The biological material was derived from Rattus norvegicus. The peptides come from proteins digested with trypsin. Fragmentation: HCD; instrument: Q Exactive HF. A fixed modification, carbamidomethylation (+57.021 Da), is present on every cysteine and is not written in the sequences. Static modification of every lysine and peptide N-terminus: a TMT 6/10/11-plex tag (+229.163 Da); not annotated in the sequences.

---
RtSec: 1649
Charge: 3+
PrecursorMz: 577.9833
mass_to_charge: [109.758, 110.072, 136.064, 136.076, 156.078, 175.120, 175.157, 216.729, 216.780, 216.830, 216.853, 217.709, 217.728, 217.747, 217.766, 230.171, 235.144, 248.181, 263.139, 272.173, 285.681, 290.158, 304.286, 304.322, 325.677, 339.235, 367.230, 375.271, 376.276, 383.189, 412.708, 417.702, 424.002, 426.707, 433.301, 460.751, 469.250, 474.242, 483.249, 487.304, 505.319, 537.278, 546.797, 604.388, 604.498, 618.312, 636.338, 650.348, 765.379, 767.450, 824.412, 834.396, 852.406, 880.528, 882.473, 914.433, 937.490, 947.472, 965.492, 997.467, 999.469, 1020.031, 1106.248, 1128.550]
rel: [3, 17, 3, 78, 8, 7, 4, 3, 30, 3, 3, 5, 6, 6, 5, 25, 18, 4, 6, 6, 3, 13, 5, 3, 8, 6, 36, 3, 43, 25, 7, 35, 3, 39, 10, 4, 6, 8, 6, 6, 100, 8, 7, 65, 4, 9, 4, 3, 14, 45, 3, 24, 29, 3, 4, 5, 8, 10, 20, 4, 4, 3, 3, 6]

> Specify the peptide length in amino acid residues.
Length: 11 residues.

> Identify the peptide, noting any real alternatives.
- HPDADSLYVEK: very high, 99%

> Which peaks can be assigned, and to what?
376.28 y1 | 505.32 y2 | 604.39 y3 | 767.45 y4 | 880.53 y5 | 367.23 b1 | 290.16 b3^2 | 650.35 b4 | 325.68 b4^2 | 765.38 b5 | 383.19 b5^2 | 852.41 b6 | 426.71 b6^2 | 965.49 b7 | 483.25 b7^2 | 1128.55 b8 | 487.30 y2-H2O | 834.40 b6-H2O | 417.70 b6-H2O^2 | 947.47 b7-H2O | 474.24 b7-H2O^2 | 339.24 a1 | 824.41 a6 | 937.49 a7 | 235.14 internal-YV-CO | 263.14 internal-YV | 110.07 Imm-H | 136.08 Imm-Y | 230.17 whole tag

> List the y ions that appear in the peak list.
y1, y2, y3, y4 and y5.

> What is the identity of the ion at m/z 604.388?
Ion y3 is the peak at m/z 604.388: the last 3 residues (VEK), charge 1+.

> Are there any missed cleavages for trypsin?
None were missed.